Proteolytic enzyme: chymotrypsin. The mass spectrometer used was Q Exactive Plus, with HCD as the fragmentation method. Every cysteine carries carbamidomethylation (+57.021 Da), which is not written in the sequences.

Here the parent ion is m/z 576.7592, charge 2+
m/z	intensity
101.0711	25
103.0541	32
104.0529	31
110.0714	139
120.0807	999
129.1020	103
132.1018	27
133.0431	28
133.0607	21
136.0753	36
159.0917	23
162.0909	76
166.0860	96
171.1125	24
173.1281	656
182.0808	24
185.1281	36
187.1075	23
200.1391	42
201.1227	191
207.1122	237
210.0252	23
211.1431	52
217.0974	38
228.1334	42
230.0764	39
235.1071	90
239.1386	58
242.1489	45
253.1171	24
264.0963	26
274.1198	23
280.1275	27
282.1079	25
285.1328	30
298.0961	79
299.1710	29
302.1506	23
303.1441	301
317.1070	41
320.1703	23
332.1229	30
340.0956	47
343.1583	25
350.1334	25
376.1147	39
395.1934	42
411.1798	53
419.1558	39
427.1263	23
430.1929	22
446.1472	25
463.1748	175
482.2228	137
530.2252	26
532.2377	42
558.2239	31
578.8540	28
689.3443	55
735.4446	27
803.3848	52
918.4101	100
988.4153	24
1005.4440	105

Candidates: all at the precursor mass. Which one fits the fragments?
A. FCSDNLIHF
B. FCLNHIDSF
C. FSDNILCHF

Option C. Number of matched b and y ions: 3 for A, 3 for B and 9 for C.

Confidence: 0.99
Ions assigned: 110.0714 = immonium H, 120.0807 = immonium F, 133.0431 = immonium C(cam), 166.0860 = y1, 200.1391 = NI-28 internal, 207.1122 = a2, 217.0974 = b2-18, 228.1334 = NI internal, 230.0764 = DN internal, 235.1071 = b2, 274.1198 = LC internal, 285.1328 = y2-18, 298.0961 = CH internal, 303.1441 = y2, 317.1070 = SDN internal, 332.1229 = b3-18, 343.1583 = DNI internal, 350.1334 = b3, 411.1798 = LCH internal, 430.1929 = SDNI internal, 463.1748 = y3, 689.3443 = y5, 803.3848 = y6, 918.4101 = y7, 988.4153 = y8-17, 1005.4440 = y8